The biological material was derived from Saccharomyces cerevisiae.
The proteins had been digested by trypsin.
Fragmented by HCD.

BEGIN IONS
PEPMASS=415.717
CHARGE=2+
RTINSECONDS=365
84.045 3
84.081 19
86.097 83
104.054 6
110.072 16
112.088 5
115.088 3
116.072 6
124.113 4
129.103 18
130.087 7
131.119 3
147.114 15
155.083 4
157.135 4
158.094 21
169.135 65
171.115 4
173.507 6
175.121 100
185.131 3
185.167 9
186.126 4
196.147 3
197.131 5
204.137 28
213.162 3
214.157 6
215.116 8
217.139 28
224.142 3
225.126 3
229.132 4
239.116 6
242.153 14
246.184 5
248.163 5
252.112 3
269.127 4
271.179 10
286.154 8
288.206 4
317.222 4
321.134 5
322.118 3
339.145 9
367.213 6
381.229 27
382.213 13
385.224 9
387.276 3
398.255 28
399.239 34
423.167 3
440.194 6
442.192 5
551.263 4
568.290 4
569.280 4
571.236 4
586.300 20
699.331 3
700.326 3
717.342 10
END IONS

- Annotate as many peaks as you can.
  147.114 -> y1 +K, 248.163 -> y2 +T, 385.224 -> y3 +H, 586.300 -> y5 +SN, 717.342 -> y6 +M, 129.103 -> y1-H2O, 130.087 -> y1-NH3, 367.213 -> y3-H2O, 568.290 -> y5-H2O, 699.331 -> y6-H2O, 217.139 -> a2, 321.134 -> int SNH-H2O, 339.145 -> int SNH, 440.194 -> int SNHT, 84.081 -> imm. K-NH3, 86.097 -> imm. L/I, 104.054 -> imm. M, 110.072 -> imm. H

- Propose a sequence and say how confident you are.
  LMSNHTK (prob. 99%)